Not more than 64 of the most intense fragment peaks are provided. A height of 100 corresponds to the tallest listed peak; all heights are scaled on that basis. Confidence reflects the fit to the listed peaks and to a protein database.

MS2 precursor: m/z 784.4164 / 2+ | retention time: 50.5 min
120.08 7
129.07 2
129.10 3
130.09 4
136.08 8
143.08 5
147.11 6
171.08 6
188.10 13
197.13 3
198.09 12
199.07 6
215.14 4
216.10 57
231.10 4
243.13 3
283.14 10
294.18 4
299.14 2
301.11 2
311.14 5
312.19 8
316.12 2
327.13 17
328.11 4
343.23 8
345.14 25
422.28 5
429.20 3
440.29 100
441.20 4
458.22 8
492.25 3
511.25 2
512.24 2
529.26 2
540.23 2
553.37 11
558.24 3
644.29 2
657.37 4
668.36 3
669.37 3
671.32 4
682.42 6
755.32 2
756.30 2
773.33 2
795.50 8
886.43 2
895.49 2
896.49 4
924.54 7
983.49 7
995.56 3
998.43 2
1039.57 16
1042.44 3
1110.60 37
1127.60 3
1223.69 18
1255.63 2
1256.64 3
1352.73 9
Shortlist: {"NTEIADELELPPVK": "99%"}
Intensity explained: 80%
Cleavages seen: 11 of 13
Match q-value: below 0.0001
From protein: Iron-sulfur cluster assembly scaffold protein IscU (iscU, A0A6L9JPB8)
Taxon: Photorhabdus laumondii
Precursor neutral mass: 1566.818 Da
Residues the ladder does not order: N1-T2, P12-V13
Labelled peaks: y1 = 147.11, y3 = 343.23, y4 = 440.29, y5 = 553.37, y6 = 682.42, y7 = 795.50, y8 = 924.54, y9 = 1039.57, y10 = 1110.60, y11 = 1223.69, y12 = 1352.73, b2 = 216.10, b3 = 345.14, b4 = 458.22, b5 = 529.26, b6 = 644.29, b7 = 773.33, y1-H2O = 129.10, y1-NH3 = 130.09, y4-H2O = 422.28, b2-H2O = 198.09, b2-NH3 = 199.07, b3-H2O = 327.13, b3-NH3 = 328.11, b4-NH3 = 441.20, b5-H2O = 511.25, b5-NH3 = 512.24, b7-H2O = 755.32, b7-NH3 = 756.30, b9-NH3 = 998.43, a2 = 188.10, internal PV = 197.13, internal EI-CO = 215.14, internal TE = 231.10, internal EI = 243.13, internal PPV = 294.18, internal ADE = 316.12, internal EIAD = 429.20

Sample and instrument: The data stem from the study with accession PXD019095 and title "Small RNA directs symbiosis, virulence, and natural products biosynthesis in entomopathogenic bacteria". Organism(s): Photorhabdus laumondii. The protease used was trypsin. MS used: Q Exactive.